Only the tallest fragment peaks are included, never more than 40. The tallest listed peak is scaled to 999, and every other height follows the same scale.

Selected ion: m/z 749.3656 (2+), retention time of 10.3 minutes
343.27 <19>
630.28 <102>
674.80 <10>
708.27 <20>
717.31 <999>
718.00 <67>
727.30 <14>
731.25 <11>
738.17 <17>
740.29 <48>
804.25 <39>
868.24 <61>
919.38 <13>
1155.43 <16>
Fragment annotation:
  868.24 y7
  1155.43 y10 +ATD
  343.27 b1 +(+229.16)-L
  630.28 b4 +ATD
  919.38 b7 +MGT
  740.29 p-H2O++
Interpretation: (+229.16)-LATDMGTM(+15.99)QER
Match confidence: fair
Could also be: (+229.16)-LATDM(+15.99)GTMQER, speculative
The fragments leave the site open.
From protein: ATP synthase F(1) complex catalytic subunit beta, mitochondrial (Atp5f1b, P56480)
Residues: 335-345
Organism: Mus musculus

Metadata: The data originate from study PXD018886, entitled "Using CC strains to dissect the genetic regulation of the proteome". Biological source: Mus musculus. Experimental condition: material: liver; strain: Collaborative Cross inbred strains (mixed); mixed: 10 Collaborative Cross mice of both sexes plus pooled reference channel. Proteolysis was carried out with trypsin. Mass spectrometer: Orbitrap Fusion Lumos. Fragmentation method: CID. The fragment scans are low resolution (about ±0.5 m/z).